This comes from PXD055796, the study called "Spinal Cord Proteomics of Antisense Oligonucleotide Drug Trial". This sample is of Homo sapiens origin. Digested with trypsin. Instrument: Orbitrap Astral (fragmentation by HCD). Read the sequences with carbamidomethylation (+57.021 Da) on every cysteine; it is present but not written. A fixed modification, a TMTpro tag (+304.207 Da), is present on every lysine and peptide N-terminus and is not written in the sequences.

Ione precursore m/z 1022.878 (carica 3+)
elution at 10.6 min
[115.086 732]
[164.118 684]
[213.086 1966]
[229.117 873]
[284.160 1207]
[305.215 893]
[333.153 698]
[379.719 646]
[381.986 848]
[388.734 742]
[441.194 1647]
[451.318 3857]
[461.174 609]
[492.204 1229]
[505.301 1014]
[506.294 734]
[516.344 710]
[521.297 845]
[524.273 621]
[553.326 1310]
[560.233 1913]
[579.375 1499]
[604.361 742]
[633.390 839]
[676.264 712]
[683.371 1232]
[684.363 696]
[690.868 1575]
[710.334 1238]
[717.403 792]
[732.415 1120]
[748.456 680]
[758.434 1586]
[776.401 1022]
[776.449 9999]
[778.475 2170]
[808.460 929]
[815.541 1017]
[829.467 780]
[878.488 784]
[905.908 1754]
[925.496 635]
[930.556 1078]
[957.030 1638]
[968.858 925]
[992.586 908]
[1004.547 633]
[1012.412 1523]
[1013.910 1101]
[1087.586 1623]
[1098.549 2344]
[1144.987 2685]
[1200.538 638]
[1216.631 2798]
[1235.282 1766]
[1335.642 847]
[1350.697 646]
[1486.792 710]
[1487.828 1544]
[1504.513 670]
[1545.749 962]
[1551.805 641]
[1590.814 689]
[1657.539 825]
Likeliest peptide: AEVTAPDVEVSLPSM[+15.9949]EVDVQAQK
Probability correct: 99%
Mods: oxidation on M15 | Calculated monoisotopic mass: 3065.6088 Da | Intensity explained: 41% | From protein: Protein AHNAK2 (AHNAK2, Q8IVF2) | Position in protein: 1940-1962 | Organism: Homo sapiens | Order not fixed by the main ion series: A1-E2, T4-A5, P6-V8, V10-L12, P13-S14, M15-V17, D18-V19, Q20-A21
Fragment annotation:
451.32: y1
579.38: y2
778.48: y4
992.59: y6
684.36: y9²⁺
1551.81: y11
776.40: y11²⁺
505.30: b2
604.36: b3
776.45: b5
1087.59: b8
1216.63: b9
633.39: y3-NH3
1350.70: y9-NH3
758.43: b5-H2O
748.46: a5
441.19: int PDVE
461.17: int PSM[+15.9949]E
305.22: whole tag